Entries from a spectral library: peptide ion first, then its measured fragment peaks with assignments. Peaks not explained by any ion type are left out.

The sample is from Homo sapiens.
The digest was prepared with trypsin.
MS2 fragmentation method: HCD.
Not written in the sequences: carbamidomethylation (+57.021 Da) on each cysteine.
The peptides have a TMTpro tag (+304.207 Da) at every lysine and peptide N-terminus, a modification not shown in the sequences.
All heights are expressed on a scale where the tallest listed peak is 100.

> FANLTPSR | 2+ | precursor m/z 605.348
112.087 16 imm(R-NH3)
120.081 15 imm(F)
158.092 16 y1-NH3
175.119 78 y1
245.125 21 y2-NH3
299.171 17 internal ANL
305.216 46 whole tag
342.177 77 y3-NH3
359.203 54 y3
424.289 17 a1
443.225 14 y4-NH3
452.285 38 b1
460.249 15 y4
523.321 25 b2
573.335 16 y5
596.341 15 precursor-H2O²⁺
637.363 100 b3
687.377 13 y6
722.452 19 a4
750.446 52 b4
758.414 35 y7
851.495 36 b5
Match probability: 99%

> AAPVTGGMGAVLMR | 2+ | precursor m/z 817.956
158.092 4 y1-NH3
175.119 38 y1
289.133 10 y2-NH3
305.215 15 whole tag
306.159 5 y2
348.257 21 a1
376.253 76 b1
402.217 5 y3-NH3
419.243 6 y3
419.295 12 a2
447.290 59 b2
518.310 5 y4
615.414 5 a4
643.411 18 b4
646.369 7 y6
744.457 6 b5
777.410 4 y7
834.430 7 y8
858.500 15 b7
891.451 19 y9
992.499 25 y10
1046.560 5 b9
1091.564 8 y11
1117.600 9 b10
1171.595 6 y12-NH3
1188.619 100 y12
1216.664 6 b11
1259.656 43 y13
Match probability: 99%

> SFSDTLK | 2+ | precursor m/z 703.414
120.081 5 imm(F)
305.215 34 whole tag
364.253 9 a1
392.248 46 b1
451.321 83 y1
511.322 11 a2
521.304 5 b2-H2O
539.317 19 b2
564.405 26 y2
598.348 4 a3
626.348 17 b3
665.453 71 y3
694.408 5 precursor-H2O²⁺
723.365 4 b4-H2O
741.374 100 b4
780.478 18 y4
814.428 7 a5
824.410 13 b5-H2O
842.422 51 b5
867.513 22 y5
927.509 17 a6
937.495 8 b6-H2O
955.505 41 b6
1014.583 20 y6
Match probability: 99%

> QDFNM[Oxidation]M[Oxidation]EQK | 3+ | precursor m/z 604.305
120.081 59 imm(F)
305.216 47 whole tag
433.275 38 b1
451.322 100 y1
548.302 81 b2
562.354 37 y2-NH3
579.380 41 y2
667.374 10 a3
690.414 20 y3-H2O
695.369 37 b3
708.422 28 y3
792.391 8 b4-NH3
809.412 54 b4
892.448 14 b5-CH4SO
Match probability: 99%

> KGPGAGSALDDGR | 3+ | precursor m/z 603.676
175.119 38 y1
232.140 100 y2
305.216 41 whole tag
347.167 60 y3
369.261 17 b1²⁺
397.770 10 b2²⁺
617.878 15 b8²⁺
731.930 12 b10²⁺
789.440 18 b11²⁺
1015.482 22 y11
1072.499 34 y12
Match probability: 99%